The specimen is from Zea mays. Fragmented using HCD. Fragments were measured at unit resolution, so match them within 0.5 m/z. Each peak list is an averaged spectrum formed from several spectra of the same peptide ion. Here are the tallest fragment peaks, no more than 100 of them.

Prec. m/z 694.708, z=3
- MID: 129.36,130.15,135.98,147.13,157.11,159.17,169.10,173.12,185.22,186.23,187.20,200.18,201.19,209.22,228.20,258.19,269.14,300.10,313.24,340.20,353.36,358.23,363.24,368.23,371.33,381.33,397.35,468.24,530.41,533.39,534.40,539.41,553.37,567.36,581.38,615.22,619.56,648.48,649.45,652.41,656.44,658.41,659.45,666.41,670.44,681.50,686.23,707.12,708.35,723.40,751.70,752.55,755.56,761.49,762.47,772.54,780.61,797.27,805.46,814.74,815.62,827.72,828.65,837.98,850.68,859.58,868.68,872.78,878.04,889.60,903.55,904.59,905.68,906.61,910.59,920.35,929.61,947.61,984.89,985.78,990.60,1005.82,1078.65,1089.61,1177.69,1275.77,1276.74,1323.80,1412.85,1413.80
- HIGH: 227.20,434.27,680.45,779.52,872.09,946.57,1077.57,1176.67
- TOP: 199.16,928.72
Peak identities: 147.13 y1, 363.24 y3, 434.27 y4, 533.39 y5, 648.48 y6, 761.49 y7, 381.33 y7++, 946.57 y9, 1077.57 y10, 1176.67 y11, 1275.77 y12, 1412.85 y13, 707.12 y13++, 772.54 y14++, 872.09 y16++, 928.72 y17++, 227.20 b2, 670.44 b6, 906.61 b8, 1005.82 b9, 258.19 y2-H2O, 530.41 y10-H2O++, 827.72 y15-H2O++, 209.22 b2-H2O, 199.16 a2, 779.52 a7, 539.41 b5 or y10++, 652.41 b6-H2O or b12-H2O++, 534.40 y5 isotope, 649.45 y6 isotope, 762.47 y7 isotope, 947.61 y9 isotope, 1078.65 y10 isotope, 1177.69 y11 isotope, 1276.74 y12 isotope, 1413.80 y13 isotope
Proposed peptide: LLIAQMHVVMGQLDVASEK (very strong)
Chemical formula: C91H156N24O27S2
Calculated mass: 2081.1013 Da
Intensity explained: 50%
Cleavages seen: 14 of 18